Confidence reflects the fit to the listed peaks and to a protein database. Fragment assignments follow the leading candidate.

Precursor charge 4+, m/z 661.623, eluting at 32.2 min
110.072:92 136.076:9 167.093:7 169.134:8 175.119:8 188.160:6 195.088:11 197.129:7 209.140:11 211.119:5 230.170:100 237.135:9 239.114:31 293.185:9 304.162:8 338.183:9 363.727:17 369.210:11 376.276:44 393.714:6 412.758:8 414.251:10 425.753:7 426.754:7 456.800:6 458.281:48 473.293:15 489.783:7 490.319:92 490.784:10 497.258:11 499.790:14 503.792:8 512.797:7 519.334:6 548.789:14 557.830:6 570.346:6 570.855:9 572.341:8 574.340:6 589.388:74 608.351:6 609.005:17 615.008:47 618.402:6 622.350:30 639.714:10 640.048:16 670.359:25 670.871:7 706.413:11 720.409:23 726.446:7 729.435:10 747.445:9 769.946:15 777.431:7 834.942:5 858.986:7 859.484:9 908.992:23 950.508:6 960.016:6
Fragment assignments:
* 376.276 = y1 +K[TMT6plex]
* 490.319 = y2 +N
* 589.388 = y3 +V
* 726.446 = y4 +H
* 363.727 = y4++
* 414.251 = y5++ +T
* 458.281 = b1 +[TMT6plex]-K[Succinyl]
* 670.359 = b3 +PD
* 557.830 = b5++ +SK[TMT6plex]
* 622.350 = b6++ +E
* 670.871 = b7++ +P
* 720.409 = b8++ +V
* 769.946 = b9++ +V
* 908.992 = b11++ +YD
* 473.293 = y2-NH3
* 950.508 = b12-H2O++
* 169.134 = internal PV-CO
* 197.129 = internal PV
* 209.140 = internal HV-CO
* 211.119 = internal TH-CO
* 237.135 = internal HV
* 239.114 = internal TH
* 338.183 = internal THV
* 574.340 = internal SK[TMT6plex]E
* 110.072 = imm. H
* 136.076 = imm. Y
* 230.170 = cleaved tag
Proposed peptide: [TMT6plex]-K[Succinyl]PDSK[TMT6plex]EPVVYDTHVNK[TMT6plex]
Confidence: 90%
Monoisotopic mass: 2642.4524 Da
Intensity explained: 67%
Bonds covered: 12 of 15
Organism: Mus musculus

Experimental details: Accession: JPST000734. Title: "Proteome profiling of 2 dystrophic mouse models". Source organism: Mus musculus. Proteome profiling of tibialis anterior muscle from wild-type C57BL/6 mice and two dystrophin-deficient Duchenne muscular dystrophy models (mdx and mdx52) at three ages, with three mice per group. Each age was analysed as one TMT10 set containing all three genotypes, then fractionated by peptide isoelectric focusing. Conditions of this sample: strain: C57BL/6 background; material: tibialis anterior muscle; health: mixed: healthy and Duchenne muscular dystrophy models; time: 16 weeks of age; multiplexed genotypes: wild type, mdx, mdx52 (3 mice each); fraction: IEF fraction 67. Cleavage enzyme: trypsin. Fragmentation: HCD; instrument: Q Exactive.